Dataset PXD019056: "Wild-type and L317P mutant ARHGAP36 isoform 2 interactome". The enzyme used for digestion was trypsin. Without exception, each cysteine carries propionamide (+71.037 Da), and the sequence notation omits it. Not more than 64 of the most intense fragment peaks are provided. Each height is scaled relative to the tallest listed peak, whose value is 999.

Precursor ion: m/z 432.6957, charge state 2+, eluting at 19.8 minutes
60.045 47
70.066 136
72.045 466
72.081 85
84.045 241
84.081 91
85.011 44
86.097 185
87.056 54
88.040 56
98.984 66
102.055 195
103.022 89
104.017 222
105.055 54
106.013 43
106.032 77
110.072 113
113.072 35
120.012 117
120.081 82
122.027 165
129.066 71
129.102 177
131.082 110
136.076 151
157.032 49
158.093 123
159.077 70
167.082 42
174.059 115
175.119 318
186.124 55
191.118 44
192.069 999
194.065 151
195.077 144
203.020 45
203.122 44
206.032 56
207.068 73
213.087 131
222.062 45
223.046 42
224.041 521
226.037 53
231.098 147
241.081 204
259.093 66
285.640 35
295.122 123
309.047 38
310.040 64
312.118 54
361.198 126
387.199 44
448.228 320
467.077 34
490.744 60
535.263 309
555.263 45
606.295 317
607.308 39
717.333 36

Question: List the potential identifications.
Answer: EEASSWR
Confidence: very high

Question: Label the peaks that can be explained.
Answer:
448.23	y3
175.12	y1
606.30	y5
535.26	y4
84.05	imm E-H2O
241.08	b2-H2O
102.06	a1
231.10	a2
361.20	y2
158.09	y1-NH3
259.09	b2
312.12	b3-H2O
60.05	imm S
717.33	y6-H2O

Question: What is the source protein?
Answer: Eukaryotic translation initiation factor 3 subunit A (Eif3a, P23116), residues 1269 to 1275.

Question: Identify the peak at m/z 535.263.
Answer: At m/z 535.263: y4, corresponding to the last 4 residues (SSWR), charge 1+.

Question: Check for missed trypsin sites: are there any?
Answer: There are none.